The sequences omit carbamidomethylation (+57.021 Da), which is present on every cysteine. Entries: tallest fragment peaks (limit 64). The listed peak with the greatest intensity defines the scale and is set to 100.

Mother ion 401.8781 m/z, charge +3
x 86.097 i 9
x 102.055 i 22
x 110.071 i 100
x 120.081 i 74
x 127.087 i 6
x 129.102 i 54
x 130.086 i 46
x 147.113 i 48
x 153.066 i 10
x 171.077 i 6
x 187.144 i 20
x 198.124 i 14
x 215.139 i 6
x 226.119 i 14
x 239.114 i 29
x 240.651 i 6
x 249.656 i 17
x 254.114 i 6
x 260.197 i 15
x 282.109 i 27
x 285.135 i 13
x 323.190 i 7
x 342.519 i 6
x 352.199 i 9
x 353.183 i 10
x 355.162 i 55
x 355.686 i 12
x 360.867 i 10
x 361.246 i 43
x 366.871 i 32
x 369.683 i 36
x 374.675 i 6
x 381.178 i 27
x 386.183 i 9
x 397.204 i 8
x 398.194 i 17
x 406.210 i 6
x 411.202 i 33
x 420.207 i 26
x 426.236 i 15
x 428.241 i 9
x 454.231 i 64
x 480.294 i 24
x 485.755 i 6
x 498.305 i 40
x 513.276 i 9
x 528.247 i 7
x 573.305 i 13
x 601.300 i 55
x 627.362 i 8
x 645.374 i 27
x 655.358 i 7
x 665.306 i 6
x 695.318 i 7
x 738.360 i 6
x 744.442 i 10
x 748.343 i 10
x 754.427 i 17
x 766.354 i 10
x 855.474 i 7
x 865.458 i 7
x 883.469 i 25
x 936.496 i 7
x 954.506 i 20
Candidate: unassigned
Neutral mass: 1202.612 Da

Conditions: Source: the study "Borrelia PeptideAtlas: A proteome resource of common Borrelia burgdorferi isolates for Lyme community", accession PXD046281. Origin (species): Borreliella burgdorferi. Experimental condition: run type: fraction series; strain: B31-5A4; extract: total proteome, high pH reversed-phase fractionation; fraction: fraction 7.